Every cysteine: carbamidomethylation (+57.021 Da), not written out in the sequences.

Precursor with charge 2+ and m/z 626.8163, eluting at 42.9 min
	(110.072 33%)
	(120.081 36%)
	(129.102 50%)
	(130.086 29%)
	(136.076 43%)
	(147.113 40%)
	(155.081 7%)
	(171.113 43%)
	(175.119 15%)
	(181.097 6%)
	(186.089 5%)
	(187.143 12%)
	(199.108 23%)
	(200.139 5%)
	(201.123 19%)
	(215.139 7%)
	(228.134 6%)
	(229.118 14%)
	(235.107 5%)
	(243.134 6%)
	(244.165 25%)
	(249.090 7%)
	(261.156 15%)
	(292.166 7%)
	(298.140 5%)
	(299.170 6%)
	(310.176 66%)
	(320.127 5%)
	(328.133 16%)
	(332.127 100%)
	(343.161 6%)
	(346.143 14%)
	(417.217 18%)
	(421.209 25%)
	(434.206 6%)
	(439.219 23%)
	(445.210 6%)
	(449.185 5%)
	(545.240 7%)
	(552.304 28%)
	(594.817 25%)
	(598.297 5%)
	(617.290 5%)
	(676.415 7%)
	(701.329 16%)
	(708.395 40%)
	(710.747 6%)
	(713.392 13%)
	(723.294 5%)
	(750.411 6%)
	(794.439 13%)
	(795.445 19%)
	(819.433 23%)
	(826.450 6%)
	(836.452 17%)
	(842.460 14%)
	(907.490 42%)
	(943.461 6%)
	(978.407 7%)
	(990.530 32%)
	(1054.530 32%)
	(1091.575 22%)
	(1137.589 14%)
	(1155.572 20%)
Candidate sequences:
1) PTM(+15.99)AQGVLEYK, 0.50
2) PTM(+15.99)AQGVIEYK, 0.50
Leucine and isoleucine cannot be told apart here.
Ions assigned for the first candidate:
129.102  y1-H2O
130.086  y1-NH3
136.076  immonium Y
147.113  y1
171.113  a2
181.097  b2-H2O
186.089  QG internal
199.108  b2
215.139  LE-CO internal
243.134  LE internal
249.090  TM(+15.99) internal
292.166  y2-H2O
310.176  y2
320.127  TM(+15.99)A internal
328.133  b3-H2O
346.143  b3
421.209  y3-H2O
439.219  y3
545.240  b5
552.304  y4
594.817  precursor-CH4SO++
701.329  b7
708.395  y6
750.411  b8-CH4SO
819.433  y7-NH3
836.452  y7
907.490  y8
943.461  b9
990.530  y9-CH4SO
1054.530  y9
1091.575  y10-CH4SO
1155.572  y10

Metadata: The sample comes from Homo sapiens. The fragments were produced by HCD.